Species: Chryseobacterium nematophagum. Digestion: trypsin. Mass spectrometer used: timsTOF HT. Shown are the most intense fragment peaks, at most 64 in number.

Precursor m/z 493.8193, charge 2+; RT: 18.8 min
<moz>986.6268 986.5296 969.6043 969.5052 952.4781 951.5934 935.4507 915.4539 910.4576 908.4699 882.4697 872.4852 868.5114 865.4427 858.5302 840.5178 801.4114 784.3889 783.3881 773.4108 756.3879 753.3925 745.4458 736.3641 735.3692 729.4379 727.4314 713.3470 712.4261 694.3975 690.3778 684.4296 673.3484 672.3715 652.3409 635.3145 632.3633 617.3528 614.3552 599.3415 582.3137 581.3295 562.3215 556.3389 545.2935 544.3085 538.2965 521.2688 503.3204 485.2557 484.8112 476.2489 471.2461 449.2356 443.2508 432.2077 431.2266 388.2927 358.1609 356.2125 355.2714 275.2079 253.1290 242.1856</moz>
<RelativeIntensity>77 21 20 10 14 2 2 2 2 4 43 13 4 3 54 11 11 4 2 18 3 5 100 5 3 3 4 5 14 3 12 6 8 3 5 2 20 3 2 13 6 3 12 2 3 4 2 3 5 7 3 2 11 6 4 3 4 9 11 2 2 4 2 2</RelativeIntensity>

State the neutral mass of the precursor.
The neutral mass is 985.624 Da, from (m/z − 1.00728) × 2.

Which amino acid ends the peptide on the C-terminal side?
It is lysine (K).

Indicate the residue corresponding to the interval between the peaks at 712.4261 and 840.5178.
That is a gap of 128.0917, so it matches lysine (K) (residue mass 128.0950).

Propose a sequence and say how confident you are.
KIIEDIKK 99%

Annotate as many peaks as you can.
b2 = 242.1856, y2 = 275.2079, b3 = 355.2714, int IED = 358.1609, y3 = 388.2927, int IIED = 471.2461, p-H2O++ = 484.8112, y4 = 503.3204, b5-H2O = 581.3295, b5-NH3 = 582.3137, b5 = 599.3415, y5-H2O = 614.3552, y5 = 632.3633, a6 = 684.4296, b6 = 712.4261, y6-H2O = 727.4314, y6 = 745.4458, b7 = 840.5178, y7 = 858.5302, p = 986.6268

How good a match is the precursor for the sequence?
The theoretical m/z is 493.8159, which gives an error of +7.0 ppm.

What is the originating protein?
PDZ domain-containing protein (D1631_01575, A0A3M7TCH8), residues 289 to 296; number of other genes with the same peptide: 1.

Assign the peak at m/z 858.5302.
That peak, m/z 858.5302, is y7: the last 7 residues (IIEDIKK), charge 1+.

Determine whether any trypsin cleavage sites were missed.
Yes; the enzyme missed 2, after K1 and K7.